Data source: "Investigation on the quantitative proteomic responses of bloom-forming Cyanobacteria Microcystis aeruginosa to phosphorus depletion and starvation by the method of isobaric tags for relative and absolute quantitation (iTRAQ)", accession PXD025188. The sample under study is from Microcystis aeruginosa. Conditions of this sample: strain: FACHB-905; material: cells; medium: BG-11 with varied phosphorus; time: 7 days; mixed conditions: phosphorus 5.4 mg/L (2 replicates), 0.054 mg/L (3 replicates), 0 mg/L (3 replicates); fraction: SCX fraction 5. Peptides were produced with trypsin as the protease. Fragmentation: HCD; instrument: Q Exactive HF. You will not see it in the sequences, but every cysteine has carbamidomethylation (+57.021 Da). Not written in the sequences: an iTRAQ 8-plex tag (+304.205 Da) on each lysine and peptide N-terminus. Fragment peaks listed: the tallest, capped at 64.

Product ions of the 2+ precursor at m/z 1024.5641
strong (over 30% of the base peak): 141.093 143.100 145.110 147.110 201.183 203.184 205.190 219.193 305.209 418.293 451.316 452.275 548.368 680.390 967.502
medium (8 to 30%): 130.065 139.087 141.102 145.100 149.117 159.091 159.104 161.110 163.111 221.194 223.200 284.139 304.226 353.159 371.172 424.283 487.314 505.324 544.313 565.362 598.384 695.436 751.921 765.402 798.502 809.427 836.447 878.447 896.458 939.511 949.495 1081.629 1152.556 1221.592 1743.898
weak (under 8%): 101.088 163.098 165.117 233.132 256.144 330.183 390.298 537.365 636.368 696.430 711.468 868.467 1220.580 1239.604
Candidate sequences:
1. FIDESAPWSLFK (confidence 99%)
Formula: C84[13C]14H146N20[15N]2O25
Calculated mass: 2047.1240 Da
Explained intensity: 37%
Backbone bonds with an ion: 10 of 11
Protein: Methionine--tRNA ligase (metS, B0JSE9)
Protein positions: 432-443
Precursor neutral mass: 2047.114 Da
Residues whose order the peaks leave open: P7-W8
Annotation: 451.316 -> y1 | 598.384 -> y2 | 711.468 -> y3 | 798.502 -> y4 | 1081.629 -> y6 | 452.275 -> b1 | 565.362 -> b2 | 680.390 -> b3 | 809.427 -> b4 | 896.458 -> b5 | 967.502 -> b6 | 878.447 -> b5-H2O | 949.495 -> b6-H2O | 424.283 -> a1 | 537.365 -> a2 | 868.467 -> a5 | 939.511 -> a6 | 353.159 -> internal PWS-H2O | 371.172 -> internal PWS | 159.091 -> immonium W | 305.209 -> intact tag